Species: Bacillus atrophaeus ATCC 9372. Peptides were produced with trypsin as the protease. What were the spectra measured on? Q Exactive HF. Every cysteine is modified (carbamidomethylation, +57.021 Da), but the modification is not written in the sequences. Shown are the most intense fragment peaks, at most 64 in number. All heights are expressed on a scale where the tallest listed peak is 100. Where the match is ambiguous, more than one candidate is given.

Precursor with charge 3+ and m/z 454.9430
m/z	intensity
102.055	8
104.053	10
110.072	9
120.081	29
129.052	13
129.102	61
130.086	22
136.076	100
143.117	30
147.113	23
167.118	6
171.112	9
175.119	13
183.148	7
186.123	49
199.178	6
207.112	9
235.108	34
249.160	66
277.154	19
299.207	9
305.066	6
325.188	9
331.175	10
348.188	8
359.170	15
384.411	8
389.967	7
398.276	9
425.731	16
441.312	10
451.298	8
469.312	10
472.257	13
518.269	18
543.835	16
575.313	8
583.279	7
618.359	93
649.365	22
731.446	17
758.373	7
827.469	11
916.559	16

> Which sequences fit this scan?
1) LYAVGKIPGGFIK | 99%

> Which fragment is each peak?
136.076: immonium Y | 618.359: y6 | 249.160: a2 | 129.102: y1-H2O | 186.123: GK internal | 235.108: YA internal | 143.117: AV-CO internal | 120.081: immonium F | 147.113: y1 | 130.086: y1-NH3 | 277.154: b2 | 731.446: y7 | 543.835: y11(2+) | 916.559: y9 | 359.170: PGGF internal | 472.257: PGGFI internal | 299.207: GKI internal | 398.276: VGKI internal | 325.188: IPGG internal | 171.112: AV internal | 207.112: YA-CO internal | 348.188: b3

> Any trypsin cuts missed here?
Total missed: 1 (after K6).